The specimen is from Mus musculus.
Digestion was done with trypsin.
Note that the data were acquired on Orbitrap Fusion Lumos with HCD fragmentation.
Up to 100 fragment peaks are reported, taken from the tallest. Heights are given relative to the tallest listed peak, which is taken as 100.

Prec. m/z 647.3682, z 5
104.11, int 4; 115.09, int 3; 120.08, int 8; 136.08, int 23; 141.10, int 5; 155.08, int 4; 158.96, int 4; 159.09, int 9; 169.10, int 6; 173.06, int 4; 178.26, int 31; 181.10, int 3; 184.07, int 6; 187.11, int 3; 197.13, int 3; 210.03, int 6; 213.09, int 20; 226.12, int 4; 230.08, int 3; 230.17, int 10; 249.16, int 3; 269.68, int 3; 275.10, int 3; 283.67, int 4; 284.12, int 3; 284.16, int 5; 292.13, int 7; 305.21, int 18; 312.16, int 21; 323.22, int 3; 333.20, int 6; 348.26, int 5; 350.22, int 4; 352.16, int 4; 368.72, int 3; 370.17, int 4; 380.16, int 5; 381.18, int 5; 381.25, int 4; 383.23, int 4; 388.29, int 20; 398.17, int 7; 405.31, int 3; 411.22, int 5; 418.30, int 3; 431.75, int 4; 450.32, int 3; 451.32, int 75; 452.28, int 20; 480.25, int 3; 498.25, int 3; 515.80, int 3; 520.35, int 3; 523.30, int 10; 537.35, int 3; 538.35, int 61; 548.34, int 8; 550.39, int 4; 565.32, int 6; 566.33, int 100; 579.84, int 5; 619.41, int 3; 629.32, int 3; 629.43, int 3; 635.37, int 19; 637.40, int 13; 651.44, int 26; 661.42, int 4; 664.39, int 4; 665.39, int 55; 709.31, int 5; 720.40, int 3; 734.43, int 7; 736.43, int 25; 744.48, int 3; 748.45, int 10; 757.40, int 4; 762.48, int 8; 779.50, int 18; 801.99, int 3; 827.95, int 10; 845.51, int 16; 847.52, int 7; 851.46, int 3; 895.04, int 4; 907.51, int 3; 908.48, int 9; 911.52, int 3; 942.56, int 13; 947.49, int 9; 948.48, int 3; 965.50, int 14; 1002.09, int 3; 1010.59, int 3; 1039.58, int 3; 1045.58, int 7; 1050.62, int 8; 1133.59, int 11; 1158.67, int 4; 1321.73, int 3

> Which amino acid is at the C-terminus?
Residue: lysine (K).

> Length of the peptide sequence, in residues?
22 residues.

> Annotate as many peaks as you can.
120.08 Imm-F, 136.08 Imm-Y, 141.10 int. PA-CO, 155.08 int. GP, 169.10 int. PA, 173.06 int. N[Deamidated]G, 187.11 int. VS, 213.09 int. PD, 226.12 int. GPA, 230.08 int. N[Deamidated]GG, 269.68 y2 2+, 284.12 int. APD, 292.13 int. YQ, 305.21 cleaved tag, 312.16 int. PDV, 381.18 int. PAPD, 381.25 y4-H2O 2+, 411.22 int. PDVV, 451.32 y1, 452.28 b1, 480.25 int. PAPDV, 498.25 int. PDVVS, 520.35 y2-H2O, 538.35 y2, 548.34 int. DK[TMTpro], 566.33 b2, 635.37 int. SDK[TMTpro], 637.40 a3, 651.44 y3, 661.42 int. DK[TMTpro]I, 665.39 b3, 734.43 int. VSDK[TMTpro], 736.43 b4, 744.48 y7 2+, 748.45 int. SDK[TMTpro]I, 762.48 y4-NH3, 779.50 y4, 801.99 y8 2+, 845.51 y9 2+, 851.46 b5, 895.04 y10 2+, 908.48 b6, 942.56 y5, 947.49 b7-H2O, 948.48 b7-NH3, 965.50 b7, 1002.09 y12 2+, 1050.62 y13 2+, 1133.59 b9

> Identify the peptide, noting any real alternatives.
[TMTpro]-FNVAN[Deamidated]GGPAPDVVSDK[TMTpro]IYQISK[TMTpro]
Match probability: 0.99

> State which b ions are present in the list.
b1, b2, b3, b4, b5, b6, b7 and b9.

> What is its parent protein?
Phosphoglucomutase-like protein 5 (Pgm5, Q8BZF8), residues 136 to 157.

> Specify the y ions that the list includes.
y1, y2, y3, y4, y5, y7, y8, y9, y10, y12 and y13.

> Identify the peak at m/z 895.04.
At m/z 895.04 the ion is y10 2+, which denotes the last 10 residues (VSDKIYQISK), charge 2+.